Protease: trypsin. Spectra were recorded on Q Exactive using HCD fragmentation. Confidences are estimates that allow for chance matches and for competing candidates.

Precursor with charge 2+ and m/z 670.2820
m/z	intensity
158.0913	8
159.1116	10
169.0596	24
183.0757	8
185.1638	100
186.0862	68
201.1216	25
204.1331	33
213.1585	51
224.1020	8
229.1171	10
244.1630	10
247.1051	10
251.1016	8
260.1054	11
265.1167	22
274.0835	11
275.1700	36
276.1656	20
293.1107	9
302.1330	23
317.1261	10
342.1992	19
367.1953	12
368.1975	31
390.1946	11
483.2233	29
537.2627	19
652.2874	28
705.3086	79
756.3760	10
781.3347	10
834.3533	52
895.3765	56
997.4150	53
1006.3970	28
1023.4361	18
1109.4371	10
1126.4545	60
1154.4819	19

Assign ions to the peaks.
275.1700: y3 +GAK, 390.1946: y4 +D, 537.2627: y5 +F, 652.2874: y6 +D, 781.3347: y7 +E, 895.3765: y8 +N, 1023.4361: y9 +Q, 1154.4819: y10 +M, 186.0862: b2 +AN, 317.1261: b3 +M, 201.1216: y2-NH3, 1006.3970: y9-NH3, 169.0596: b2-NH3, 158.0913: a2

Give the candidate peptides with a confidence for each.
ANMQNEDFDGAK (prob. 0.99)

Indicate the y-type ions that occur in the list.
y3, y4, y5, y6, y7, y8, y9 and y10.

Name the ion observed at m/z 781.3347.
m/z 781.3347 = y7; the last 7 residues (EDFDGAK), charge 1+.